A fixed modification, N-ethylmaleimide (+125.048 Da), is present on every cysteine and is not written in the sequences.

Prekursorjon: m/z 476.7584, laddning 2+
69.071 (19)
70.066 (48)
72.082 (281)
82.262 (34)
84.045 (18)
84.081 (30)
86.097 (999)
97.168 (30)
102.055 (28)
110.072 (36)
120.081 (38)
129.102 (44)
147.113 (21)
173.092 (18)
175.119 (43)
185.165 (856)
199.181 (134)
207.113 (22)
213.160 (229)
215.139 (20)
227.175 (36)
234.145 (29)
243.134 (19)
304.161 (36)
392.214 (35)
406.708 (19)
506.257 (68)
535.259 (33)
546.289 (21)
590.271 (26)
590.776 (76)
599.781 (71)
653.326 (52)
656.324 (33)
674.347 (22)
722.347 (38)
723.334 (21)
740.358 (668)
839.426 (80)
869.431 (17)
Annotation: y1 = 147.11, y2 = 234.15, y4 = 392.21, y5 = 506.26, y6 = 653.33, y7 = 740.36, y8 = 839.43, b2 = 213.16, y1-H2O = 129.10, y7-H2O = 722.35, y7-NH3 = 723.33, a2 = 185.17, Imm-V = 72.08, Imm-K-NH3 = 84.08, Imm-L/I = 86.10, Imm-F = 120.08
Top candidate: LVSFNGTSK
How sure: confident, 99%
Modifications: none; Formula: C42H69N11O14; Calculated monoisotopic mass: 951.5025 Da; Mass error: -0.3 ppm; Share of listed intensity explained: 80%; Cleavages seen: 7 of 8; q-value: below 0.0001; From protein: Protein transport protein Sec31A (Sec31, A0A0B4LEZ1); Residues: 392-400; Precursor neutral mass: 951.502 Da; Residues whose order the peaks leave open: G6-T7

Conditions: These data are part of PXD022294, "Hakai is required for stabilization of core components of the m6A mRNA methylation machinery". Sample origin: Drosophila melanogaster. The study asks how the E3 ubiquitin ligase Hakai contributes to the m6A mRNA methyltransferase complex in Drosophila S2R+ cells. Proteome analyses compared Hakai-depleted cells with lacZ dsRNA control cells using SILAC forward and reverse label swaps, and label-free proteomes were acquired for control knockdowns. The sample: strain: S2R+; material: cells; genotype: control knockdown (lacZ dsRNA). enzyme=trypsin. Spectra were acquired by HCD fragmentation; the instrument was Q Exactive Plus.